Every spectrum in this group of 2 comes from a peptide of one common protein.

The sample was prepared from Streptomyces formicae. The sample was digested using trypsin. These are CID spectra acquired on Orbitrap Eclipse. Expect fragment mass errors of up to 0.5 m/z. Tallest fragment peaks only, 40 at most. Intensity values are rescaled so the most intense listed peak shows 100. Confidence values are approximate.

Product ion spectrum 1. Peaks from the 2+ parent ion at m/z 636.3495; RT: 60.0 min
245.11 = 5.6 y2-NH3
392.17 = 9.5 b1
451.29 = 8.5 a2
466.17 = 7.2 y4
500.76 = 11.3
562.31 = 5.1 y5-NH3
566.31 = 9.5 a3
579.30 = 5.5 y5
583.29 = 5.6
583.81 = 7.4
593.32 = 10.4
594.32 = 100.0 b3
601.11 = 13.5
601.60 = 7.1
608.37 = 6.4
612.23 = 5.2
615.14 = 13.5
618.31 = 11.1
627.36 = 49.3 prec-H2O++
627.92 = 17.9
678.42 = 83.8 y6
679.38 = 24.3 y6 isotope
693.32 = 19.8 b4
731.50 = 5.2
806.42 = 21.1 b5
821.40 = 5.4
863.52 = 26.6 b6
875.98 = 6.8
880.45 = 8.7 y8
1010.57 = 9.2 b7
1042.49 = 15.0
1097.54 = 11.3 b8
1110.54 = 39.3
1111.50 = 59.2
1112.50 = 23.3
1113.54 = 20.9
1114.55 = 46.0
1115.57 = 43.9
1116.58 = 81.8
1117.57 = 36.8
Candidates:
#1 (tmtpro)-SSDVIGFSR (confidence 0.99)

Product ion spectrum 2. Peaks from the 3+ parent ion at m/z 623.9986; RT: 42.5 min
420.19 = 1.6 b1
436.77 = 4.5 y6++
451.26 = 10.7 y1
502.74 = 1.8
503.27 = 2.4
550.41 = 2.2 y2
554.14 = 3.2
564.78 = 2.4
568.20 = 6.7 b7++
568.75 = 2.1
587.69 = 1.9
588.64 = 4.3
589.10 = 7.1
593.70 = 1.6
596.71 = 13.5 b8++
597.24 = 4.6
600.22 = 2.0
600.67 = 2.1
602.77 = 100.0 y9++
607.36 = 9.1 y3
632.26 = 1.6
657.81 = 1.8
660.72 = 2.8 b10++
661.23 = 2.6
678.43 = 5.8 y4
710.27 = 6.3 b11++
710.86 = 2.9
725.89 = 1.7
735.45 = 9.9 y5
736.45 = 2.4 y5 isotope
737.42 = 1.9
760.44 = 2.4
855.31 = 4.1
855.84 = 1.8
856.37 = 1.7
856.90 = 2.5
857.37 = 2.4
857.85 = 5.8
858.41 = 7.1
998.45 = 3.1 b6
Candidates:
#1 (tmtpro)-DM(ox)VATC(cam)HGAGVK(tmtpro) (confidence 0.99)

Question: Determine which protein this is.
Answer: Alpha-amylase (KY5_2222, A0A291Q620).

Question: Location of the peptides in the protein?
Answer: DMVATCHGAGVK (116-127), SSDVIGFSR (411-419).

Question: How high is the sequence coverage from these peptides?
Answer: 21 out of 479 residues (4%).